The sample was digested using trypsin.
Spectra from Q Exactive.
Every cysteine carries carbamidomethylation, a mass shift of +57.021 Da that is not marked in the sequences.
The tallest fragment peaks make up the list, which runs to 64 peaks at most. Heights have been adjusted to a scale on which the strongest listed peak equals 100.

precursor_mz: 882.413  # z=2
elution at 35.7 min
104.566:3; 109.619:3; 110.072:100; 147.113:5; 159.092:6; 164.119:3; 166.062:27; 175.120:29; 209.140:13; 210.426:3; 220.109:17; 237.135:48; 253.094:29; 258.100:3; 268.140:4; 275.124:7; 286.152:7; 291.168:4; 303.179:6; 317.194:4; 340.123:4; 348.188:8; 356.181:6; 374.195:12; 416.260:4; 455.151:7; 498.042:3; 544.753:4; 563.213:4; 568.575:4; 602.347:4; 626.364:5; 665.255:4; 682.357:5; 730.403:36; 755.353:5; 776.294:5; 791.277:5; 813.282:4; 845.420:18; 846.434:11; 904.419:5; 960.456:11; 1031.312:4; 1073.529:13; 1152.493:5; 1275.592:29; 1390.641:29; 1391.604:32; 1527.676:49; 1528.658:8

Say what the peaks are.
* 175.120 = y1
* 303.179 = y2
* 416.260 = y3
* 602.347 = y4
* 730.403 = y5
* 845.420 = y6
* 960.456 = y7
* 1073.529 = y8
* 1275.592 = y10
* 1390.641 = y11
* 1527.676 = y12
* 237.135 = b2
* 374.195 = b3
* 286.152 = y2-NH3
* 755.353 = y12-H2O²⁺
* 356.181 = b3-H2O
* 209.140 = a2
* 253.094 = internal HD
* 275.124 = internal HH
* 455.151 = internal HDSD
* 110.072 = H immonium
* 159.092 = W immonium

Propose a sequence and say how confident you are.
VHHDSDLDDQWIQR, near certain

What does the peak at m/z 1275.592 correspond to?
The ion observed at m/z 1275.592 is y10. It represents the last 10 residues (SDLDDQWIQR), charge 1+.

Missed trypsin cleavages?
None.

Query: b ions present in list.
b2 and b3.